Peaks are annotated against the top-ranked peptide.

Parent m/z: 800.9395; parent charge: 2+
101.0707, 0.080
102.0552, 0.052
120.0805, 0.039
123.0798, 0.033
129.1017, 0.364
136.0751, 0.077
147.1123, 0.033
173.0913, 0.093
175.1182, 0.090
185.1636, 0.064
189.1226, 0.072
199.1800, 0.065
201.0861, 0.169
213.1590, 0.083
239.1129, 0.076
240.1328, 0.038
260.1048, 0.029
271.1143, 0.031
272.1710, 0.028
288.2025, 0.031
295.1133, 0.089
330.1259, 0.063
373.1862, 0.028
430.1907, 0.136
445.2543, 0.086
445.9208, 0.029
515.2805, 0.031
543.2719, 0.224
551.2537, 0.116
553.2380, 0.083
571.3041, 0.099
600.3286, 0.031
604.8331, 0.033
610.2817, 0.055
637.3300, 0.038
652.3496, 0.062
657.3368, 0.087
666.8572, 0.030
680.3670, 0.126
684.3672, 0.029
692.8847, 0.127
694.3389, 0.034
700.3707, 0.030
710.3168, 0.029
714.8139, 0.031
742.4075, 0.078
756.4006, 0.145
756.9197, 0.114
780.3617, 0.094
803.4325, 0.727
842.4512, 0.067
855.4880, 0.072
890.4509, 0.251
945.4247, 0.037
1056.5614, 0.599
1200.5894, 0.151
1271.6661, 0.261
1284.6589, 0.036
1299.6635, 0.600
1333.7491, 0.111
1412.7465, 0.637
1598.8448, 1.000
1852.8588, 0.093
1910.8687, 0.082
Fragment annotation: y2 = 189.1226; b2 = 201.0861; b3 = 330.1259; b5 = 571.3041; b8 = 855.4880; b12 = 1200.5894; b13 = 1299.6635; b14 = 1412.7465; a2 = 173.0913; a13 = 1271.6661; C(cam)VL internal = 373.1862; E immonium = 102.0552
Ranked matches:
1) AEEKIKGVGGAC(cam)VLVA [0.90]
Modifications: carbamidomethylation on C12; Calculated monoisotopic mass: 1599.8654 Da; Precursor error: -0.6 ppm; Intensity explained: 27%; Backbone bonds with an ion: 7 of 15; From protein: Large ribosomal subunit protein uL15 (Rpl27a, P14115)

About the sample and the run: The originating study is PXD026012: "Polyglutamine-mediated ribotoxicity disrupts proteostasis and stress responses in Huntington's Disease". Species in the dataset: Homo sapiens and Mus musculus. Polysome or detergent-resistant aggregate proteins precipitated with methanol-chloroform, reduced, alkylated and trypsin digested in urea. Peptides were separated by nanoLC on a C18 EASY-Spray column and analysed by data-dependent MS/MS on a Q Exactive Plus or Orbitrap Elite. Recorded for this sample: method: HCD, Orbitrap MS/MS peak list (MaxQuant). Proteolytic enzyme: trypsin. These are deconvoluted peaks, so an ion of higher charge, the precursor included, can appear at its 1+ m/z.